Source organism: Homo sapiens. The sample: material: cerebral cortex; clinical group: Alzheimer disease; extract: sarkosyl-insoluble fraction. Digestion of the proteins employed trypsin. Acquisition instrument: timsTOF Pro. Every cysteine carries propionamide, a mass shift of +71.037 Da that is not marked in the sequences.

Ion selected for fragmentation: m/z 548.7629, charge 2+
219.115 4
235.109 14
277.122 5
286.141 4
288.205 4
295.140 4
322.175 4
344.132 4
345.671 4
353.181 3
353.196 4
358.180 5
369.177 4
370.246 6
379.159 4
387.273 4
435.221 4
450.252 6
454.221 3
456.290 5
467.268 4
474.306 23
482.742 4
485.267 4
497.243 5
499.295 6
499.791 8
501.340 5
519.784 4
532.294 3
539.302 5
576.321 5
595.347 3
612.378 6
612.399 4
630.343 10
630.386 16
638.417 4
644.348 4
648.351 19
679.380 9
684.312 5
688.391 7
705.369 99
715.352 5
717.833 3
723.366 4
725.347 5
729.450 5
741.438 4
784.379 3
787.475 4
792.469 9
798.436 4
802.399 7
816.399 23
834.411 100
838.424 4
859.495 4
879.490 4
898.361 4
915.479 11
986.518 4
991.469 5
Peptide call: DFEGCSVLR
Conf.: secure, 99%
Calculated mass: 1095.5019 Da | Precursor mass error: +8.5 ppm | Bond coverage: 6 of 8 | From protein: Tyrosine-protein phosphatase non-receptor type 23 (PTPN23, Q9H3S7) | Precursor neutral mass: 1095.511 Da
Peak annotations:
219.115 4 n/a
235.109 14 a2
277.122 5 int FE
286.141 4 n/a
288.205 4 y2
295.140 4 n/a
322.175 4 n/a
344.132 4 n/a
345.671 4 n/a
353.181 3 n/a
353.196 4 y6++
358.180 5 n/a
369.177 4 n/a
370.246 6 y3-NH3
379.159 4 n/a
387.273 4 y3
435.221 4 n/a
450.252 6 n/a
454.221 3 n/a
456.290 5 y4-H2O
467.268 4 n/a
474.306 23 y4
482.742 4 n/a
485.267 4 n/a
497.243 5 n/a
499.295 6 n/a
499.791 8 n/a
501.340 5 n/a
519.784 4 n/a
532.294 3 n/a
539.302 5 n/a
576.321 5 n/a
595.347 3 n/a
612.378 6 n/a
612.399 4 n/a
630.343 10 y5-H2O
630.386 16 n/a
638.417 4 n/a
644.348 4 n/a
648.351 19 y5
679.380 9 n/a
684.312 5 n/a
688.391 7 n/a
705.369 99 y6
715.352 5 n/a
717.833 3 n/a
723.366 4 n/a
725.347 5 n/a
729.450 5 n/a
741.438 4 n/a
784.379 3 n/a
787.475 4 n/a
792.469 9 n/a
798.436 4 n/a
802.399 7 n/a
816.399 23 y7-H2O
834.411 100 y7
838.424 4 n/a
859.495 4 n/a
879.490 4 n/a
898.361 4 n/a
915.479 11 n/a
986.518 4 n/a
991.469 5 n/a